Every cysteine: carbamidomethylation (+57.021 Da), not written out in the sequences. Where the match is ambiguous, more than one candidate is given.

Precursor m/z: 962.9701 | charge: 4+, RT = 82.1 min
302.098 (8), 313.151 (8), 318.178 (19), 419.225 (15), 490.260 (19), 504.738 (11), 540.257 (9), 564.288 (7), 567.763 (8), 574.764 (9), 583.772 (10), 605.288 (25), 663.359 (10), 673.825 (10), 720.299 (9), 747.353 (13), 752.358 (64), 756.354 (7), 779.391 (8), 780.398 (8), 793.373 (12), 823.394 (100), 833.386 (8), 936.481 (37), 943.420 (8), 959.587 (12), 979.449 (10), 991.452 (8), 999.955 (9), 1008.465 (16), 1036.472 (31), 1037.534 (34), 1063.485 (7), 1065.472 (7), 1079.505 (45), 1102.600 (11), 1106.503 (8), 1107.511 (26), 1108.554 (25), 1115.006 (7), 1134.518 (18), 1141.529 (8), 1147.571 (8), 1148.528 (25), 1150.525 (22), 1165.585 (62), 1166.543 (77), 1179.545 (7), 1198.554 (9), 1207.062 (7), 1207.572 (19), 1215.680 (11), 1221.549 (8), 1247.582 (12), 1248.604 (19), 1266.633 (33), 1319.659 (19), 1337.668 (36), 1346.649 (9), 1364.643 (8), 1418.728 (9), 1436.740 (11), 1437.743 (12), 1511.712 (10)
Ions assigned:
- 318.178: y4
- 419.225: y5
- 490.260: y6
- 504.738: b10++
- 540.257: b11++
- 564.288: b6
- 574.764: b12-H2O++
- 583.772: b12++
- 605.288: y7
- 663.359: b7
- 673.825: b14-H2O++
- 720.299: PTFMQD internal
- 747.353: b15-H2O++
- 752.358: y8
- 756.354: b15++
- 823.394: b8
- 936.481: y10
- 943.420: b18++
- 991.452: b10-NH3
- 999.955: b19++
- 1008.465: b10
- 1037.534: y11
- 1079.505: b11
- 1106.503: b21-NH3++
- 1108.554: y12
- 1115.006: b21++
- 1147.571: y13-H2O
- 1148.528: b12-H2O
- 1150.525: b22++
- 1165.585: y13
- 1166.543: b12
- 1198.554: b23-NH3++
- 1207.062: b23++
- 1247.582: b24-H2O++
- 1266.633: y14
- 1319.659: y15-H2O
- 1337.668: y15
- 1364.643: b14
- 1418.728: y16-H2O
- 1436.740: y16
- 1437.743: y16 iso1
- 1511.712: b15
First choice: AQGAVHVCNAASPTFMQDLTEALVATGATIAFDATGGGK (confident, 99%)
Intensity explained: 77%
Bonds covered: 24 of 38
Measured neutral mass: 3847.851 Da
Order not shown by the fragments: A1-H6, N9-A10, P13-T14, M16-D18, T20-E21, I30-A31, G36-K39

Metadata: The sample under study is from Cupriavidus necator H16. Sample details: strain: H16 (DSM 428); genome: GCA_000009285.2; material: whole cells; setting: chemostat steady state; medium: minimal medium, ammonium limitation (fructose carbon source); dilution rate: 0.25 per hour. Cleaved with trypsin. MS2 spectra: HCD, acquired on Q Exactive HF.